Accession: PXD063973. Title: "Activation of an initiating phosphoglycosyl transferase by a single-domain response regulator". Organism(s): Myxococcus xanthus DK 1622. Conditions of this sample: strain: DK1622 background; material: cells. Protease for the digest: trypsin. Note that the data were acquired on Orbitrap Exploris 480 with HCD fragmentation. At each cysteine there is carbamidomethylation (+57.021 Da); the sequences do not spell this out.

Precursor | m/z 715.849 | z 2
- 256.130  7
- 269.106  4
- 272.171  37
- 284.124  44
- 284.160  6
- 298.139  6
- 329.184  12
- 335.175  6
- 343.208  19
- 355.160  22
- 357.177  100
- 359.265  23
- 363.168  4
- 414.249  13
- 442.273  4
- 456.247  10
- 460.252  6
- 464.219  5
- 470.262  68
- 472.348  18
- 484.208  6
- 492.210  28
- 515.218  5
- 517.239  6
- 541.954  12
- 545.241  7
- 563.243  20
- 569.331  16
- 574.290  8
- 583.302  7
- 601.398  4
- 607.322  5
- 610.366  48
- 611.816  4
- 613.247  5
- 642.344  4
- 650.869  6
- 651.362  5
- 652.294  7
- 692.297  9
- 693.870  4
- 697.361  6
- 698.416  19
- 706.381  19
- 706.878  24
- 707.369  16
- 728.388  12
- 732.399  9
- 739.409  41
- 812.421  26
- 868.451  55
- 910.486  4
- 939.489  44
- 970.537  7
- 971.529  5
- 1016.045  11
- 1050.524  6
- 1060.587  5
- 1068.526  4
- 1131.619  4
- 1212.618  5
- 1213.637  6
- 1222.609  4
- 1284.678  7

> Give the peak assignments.
mz,ion
272.171,y2 +PR
343.208,y3 +A
414.249,y4 +A
610.366,y6 +PV
739.409,y7 +E
868.451,y8 +E
939.489,y9 +A
1068.526,y10 +E
583.302,y11^2+ +P
1222.609,y12 +G
611.816,y12^2+
363.168,b4
492.210,b5 +E
563.243,b6 +A
692.297,b7 +E
1050.524,y10-H2O
574.290,y11-H2O^2+
545.241,b6-H2O
284.124,int(GPE)
298.139,int(PEA)
355.160,int(GPEA)

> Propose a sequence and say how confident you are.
{"[-17.0265]-QPGPEAEEPVAAPR": "near certain"}